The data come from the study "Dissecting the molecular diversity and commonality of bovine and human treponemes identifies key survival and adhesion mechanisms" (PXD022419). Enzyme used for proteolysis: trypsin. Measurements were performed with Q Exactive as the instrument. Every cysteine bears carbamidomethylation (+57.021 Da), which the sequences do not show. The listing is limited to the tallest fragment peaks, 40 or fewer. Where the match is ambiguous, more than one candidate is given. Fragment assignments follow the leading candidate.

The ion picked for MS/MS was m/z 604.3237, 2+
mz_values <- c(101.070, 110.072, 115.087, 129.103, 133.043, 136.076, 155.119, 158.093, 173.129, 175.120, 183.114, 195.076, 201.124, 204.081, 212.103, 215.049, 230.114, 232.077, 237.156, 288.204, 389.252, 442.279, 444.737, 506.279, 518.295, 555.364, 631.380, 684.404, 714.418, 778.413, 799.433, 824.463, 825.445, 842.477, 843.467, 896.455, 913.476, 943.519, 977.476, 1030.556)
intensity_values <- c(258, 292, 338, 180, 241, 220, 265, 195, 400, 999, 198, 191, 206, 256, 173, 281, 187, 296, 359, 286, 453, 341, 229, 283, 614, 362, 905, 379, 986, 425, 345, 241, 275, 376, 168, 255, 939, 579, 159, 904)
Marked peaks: y1 (175.120) | y2 (288.204) | y3 (389.252) | y4 (518.295) | y5 (631.380) | y6 (778.413) | b2 (201.124) | y1-NH3 (158.093) | y6-CH4SO (714.418) | y7-CH4SO (842.477) | y7-H2O^2 (444.737) | y8-CH4SO (943.519) | y9-CH4SO (1030.556) | b2-H2O (183.114) | a2 (173.129) | Q immonium (101.070)
First choice: ISTQM[Oxidation]IETIR [0.99]
Mods: oxidation on M5
Theoretical neutral mass: 1206.6278 Da
Matched intensity: 53%
Cleavages seen: 7 of 9
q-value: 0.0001
Precursor neutral mass: 1206.633 Da